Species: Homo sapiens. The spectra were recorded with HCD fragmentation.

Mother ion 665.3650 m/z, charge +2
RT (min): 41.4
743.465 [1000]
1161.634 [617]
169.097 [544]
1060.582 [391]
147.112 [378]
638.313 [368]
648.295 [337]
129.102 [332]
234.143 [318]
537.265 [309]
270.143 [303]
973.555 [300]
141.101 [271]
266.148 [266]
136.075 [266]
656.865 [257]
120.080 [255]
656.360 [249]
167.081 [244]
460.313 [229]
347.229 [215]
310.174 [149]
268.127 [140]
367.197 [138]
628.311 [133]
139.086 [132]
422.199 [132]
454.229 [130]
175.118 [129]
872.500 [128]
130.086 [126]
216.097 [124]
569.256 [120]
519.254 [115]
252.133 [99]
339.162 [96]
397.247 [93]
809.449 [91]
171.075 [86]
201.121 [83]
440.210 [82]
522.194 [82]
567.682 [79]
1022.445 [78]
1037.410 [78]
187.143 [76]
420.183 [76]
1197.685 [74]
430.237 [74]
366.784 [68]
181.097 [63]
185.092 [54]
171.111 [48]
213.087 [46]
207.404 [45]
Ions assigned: 147.112 y1 +K; 234.143 y2 +S; 347.229 y3 +L; 460.313 y4 +I; 743.465 y7 +PSV; 872.500 y8 +E; 973.555 y9 +T; 1060.582 y10 +S; 1161.634 y11 +T; 169.097 b2 +PA; 270.143 b3 +T; 129.102 y1-18; 130.086 y1-17; 252.133 b3-18; 339.162 b4-18; 440.210 b5-18; 569.256 b6-18; 141.101 a2; 656.360 p-18^2; 167.081 int(PS-18); 185.092 int(PS); 201.121 int(LS); 656.865 p-18^2 13C
Assignment: PATSTEPSVILSK (99%)
Precursor mass error: -2.5 ppm
Share of listed intensity explained: 60%
Protein match: Protein LYRIC (MTDH, Q86UE4)
Location: 514-526
Taxon: Homo sapiens
Neutral mass: 1328.715 Da